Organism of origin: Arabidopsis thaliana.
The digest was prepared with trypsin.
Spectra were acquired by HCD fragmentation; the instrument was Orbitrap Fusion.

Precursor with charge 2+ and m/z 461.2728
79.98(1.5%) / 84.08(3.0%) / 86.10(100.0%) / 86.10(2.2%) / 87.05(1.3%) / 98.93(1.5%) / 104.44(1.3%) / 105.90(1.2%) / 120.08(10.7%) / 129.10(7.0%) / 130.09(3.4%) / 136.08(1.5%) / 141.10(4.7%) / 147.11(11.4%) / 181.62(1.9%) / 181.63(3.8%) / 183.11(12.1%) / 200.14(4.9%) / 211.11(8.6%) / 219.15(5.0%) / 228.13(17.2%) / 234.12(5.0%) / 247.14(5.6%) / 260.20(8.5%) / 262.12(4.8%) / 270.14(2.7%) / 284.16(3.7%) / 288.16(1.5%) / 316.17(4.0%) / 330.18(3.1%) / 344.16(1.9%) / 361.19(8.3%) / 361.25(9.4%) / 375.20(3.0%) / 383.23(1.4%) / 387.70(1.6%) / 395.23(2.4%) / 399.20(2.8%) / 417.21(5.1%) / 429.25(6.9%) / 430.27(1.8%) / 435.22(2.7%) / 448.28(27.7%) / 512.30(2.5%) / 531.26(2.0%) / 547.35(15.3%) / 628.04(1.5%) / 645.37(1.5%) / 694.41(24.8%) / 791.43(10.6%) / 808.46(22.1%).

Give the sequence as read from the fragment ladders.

With a charge of 2+, the precursor at m/z 461.2728 amounts to 920.531 Da as a neutral molecule.

y ladder (C-terminus first), start = water + proton (19.018):
y1 147.11: +128.09 = K
y2 260.20: +113.09 = L/I
y3 361.25: +101.05 = T
y4 448.28: +87.03 = S
y5 547.35: +99.07 = V
y6 694.41: +147.06 = F
y7 808.46: +114.05 = N
MH+ minus the last y ion: 113.08 = L/I

From a start of one proton (1.007), the b ions read from the N-terminal end:
b2 228.13: +227.12 = a mass that would fit A + R, or L/I + N, or Q + V
b3 375.20: +147.07 = F

Result: INFVSTLK, 920.533 Da (calculated). Telling L from I takes more than these masses.

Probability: 99%
Annotation: 84.08 imm K-NH3 | 86.10 imm L/I | 87.05 imm N | 120.08 imm F | 129.10 y(1)-H2O | 130.09 y(1)-NH3 | 147.11 y(1) | 200.14 a(2) | 211.11 b(2)-NH3 | 219.15 int FV-CO | 228.13 b(2) | 234.12 int NF-CO | 247.14 int FV | 260.20 y(2) | 262.12 int NF | 270.14 int VST-H2O | 288.16 int VST | 361.19 int NFV | 361.25 y(3) | 375.20 b(3) | 430.27 y(4)-H2O | 435.22 int FVST | 448.28 y(4) | 547.35 y(5) | 694.41 y(6) | 791.43 y(7)-NH3 | 808.46 y(7)